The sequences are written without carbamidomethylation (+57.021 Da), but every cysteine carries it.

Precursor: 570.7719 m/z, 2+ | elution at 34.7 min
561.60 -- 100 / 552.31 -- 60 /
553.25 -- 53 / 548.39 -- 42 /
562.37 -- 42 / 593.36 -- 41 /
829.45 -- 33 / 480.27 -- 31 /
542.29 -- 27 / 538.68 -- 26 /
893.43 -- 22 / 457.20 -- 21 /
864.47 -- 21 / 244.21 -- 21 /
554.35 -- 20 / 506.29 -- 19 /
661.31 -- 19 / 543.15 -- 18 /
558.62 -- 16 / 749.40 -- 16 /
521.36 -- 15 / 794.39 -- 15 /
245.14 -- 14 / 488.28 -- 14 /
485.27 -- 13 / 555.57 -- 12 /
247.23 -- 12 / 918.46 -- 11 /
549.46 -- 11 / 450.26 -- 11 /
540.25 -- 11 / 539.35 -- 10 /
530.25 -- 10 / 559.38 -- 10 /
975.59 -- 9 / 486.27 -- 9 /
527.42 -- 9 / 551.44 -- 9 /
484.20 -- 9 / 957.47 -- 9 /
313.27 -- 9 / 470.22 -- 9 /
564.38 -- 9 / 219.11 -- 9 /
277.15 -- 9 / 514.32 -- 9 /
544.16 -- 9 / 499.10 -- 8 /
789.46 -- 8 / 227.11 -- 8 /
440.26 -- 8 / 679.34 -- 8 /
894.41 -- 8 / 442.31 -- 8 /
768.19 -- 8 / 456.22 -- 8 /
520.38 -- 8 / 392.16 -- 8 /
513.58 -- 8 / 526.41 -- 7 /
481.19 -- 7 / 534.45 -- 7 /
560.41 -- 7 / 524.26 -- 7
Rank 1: M(ox)EDGVLKEGF
Reliability: very strong
Modified residues: oxidation on M1 | Formula: C49H77N11O18S | Monoisotopic mass: 1139.5169 Da | Cleavages seen: 6 of 9 | Precursor neutral mass: 1139.529 Da | Peptide ends: one end was not made by the enzyme | Order not shown by the fragments: M1-E2, G4-V5, G9-F10
Assignments: 480.27 -> y4; 593.36 -> y5; 749.40 -> y7; 864.47 -> y8; 277.15 -> b2; 392.16 -> b3; 548.39 -> b5; 661.31 -> b6; 789.46 -> b7; 918.46 -> b8; 530.25 -> b5-H2O; 957.47 -> b9-H2O; 975.59 -> b9 or y9-H2O; 561.60 -> parent-H2O++; 481.19 -> y4 iso1; 549.46 -> b5 iso1

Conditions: Spectra were acquired by CID fragmentation; the instrument was Orbitrap Fusion ETD. Fragment m/z values are accurate only to about 0.5. These are synthetic peptides, not a digest.